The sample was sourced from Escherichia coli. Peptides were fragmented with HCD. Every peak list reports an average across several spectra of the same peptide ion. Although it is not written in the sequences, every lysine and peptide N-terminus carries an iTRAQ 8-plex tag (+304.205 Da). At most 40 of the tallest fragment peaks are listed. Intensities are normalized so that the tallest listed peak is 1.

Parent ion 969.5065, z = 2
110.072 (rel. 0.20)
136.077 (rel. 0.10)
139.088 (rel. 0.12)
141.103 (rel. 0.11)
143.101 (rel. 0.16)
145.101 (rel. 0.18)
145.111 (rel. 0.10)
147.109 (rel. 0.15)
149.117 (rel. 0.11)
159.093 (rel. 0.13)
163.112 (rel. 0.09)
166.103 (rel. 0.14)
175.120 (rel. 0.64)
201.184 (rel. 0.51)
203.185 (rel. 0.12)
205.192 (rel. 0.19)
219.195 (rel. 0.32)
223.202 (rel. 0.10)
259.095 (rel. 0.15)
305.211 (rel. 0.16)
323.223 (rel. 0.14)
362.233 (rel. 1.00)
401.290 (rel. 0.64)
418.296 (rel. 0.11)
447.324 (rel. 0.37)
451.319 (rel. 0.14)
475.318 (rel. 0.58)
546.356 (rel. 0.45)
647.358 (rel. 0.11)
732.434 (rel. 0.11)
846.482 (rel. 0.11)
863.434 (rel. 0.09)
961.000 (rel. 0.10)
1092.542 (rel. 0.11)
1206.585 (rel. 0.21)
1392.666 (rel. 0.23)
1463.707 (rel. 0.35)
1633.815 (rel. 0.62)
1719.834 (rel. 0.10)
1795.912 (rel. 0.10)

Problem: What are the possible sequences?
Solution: GIAWNTQSEMDLLR - very strong

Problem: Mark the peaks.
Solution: 159.09 immonium W | 175.12 y1 | 305.21 tag ion | 362.23 b1 | 401.29 y3 | 447.32 a2 | 475.32 b2 | 546.36 b3 | 647.36 y5 | 732.43 b4 | 846.48 b5 | 863.43 y7 | 961.00 p-NH3 2+ | 1092.54 y9 | 1206.59 y10 | 1392.67 y11 | 1463.71 y12

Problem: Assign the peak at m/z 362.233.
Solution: Ion: b1. m/z: 362.233. Corresponds to the first residue (G), charge 1+.